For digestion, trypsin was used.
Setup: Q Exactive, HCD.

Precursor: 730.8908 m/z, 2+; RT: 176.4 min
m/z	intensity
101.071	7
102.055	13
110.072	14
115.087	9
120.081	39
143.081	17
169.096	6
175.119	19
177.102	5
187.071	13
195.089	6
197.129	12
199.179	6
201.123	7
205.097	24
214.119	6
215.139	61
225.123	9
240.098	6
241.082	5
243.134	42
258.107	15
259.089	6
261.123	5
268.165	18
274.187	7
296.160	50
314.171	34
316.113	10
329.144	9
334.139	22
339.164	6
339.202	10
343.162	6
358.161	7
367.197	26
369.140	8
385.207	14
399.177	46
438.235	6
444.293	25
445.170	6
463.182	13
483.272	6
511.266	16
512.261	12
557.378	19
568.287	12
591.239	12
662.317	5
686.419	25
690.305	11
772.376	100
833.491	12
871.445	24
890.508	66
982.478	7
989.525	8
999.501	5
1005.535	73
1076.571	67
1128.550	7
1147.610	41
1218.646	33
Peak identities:
175.119 y1+
274.187 y2+
444.293 y4+
557.378 y5+
686.419 y6+
833.491 y7+
890.508 y8+
1147.610 y10+
314.171 b3+
296.160 b3-H2O+
329.144 AEQ internal
334.139 EGF internal
463.182 EGFE internal
101.071 immonium Q
102.055 immonium E
120.081 immonium F
Sequences that fit:
- LAEQEGFELGLVR, 75%
- LEAQEGFELGLVR, 25%